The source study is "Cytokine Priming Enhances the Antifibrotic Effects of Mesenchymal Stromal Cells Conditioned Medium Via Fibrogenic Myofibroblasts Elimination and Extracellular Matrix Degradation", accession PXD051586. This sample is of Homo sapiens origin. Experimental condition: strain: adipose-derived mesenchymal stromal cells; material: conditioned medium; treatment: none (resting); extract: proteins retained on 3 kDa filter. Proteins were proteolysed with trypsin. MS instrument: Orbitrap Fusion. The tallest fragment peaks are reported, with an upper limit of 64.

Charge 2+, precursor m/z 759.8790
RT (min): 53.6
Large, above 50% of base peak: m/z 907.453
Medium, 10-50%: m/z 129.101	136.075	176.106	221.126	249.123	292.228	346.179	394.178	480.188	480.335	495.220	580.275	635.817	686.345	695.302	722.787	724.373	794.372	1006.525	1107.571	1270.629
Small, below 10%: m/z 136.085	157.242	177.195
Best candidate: FTYTVLVDGC[+58.0055]SKK
ID confidence: near certain, 99%
Intensity explained: 82%
Neutral mass: 1517.743 Da
Order not shown by the fragments: G9-K13
Explained peaks:
ion	m/z
y1-H2O	129.10
immonium Y	136.08
a2	221.13
b2	249.12
b3-H2O	394.18
b4-H2O	495.22
y5	580.28
y11 2+	635.82
y12 2+	686.35
y6	695.30
y7	794.37
y8	907.45
y9	1006.53
y10	1107.57
y11	1270.63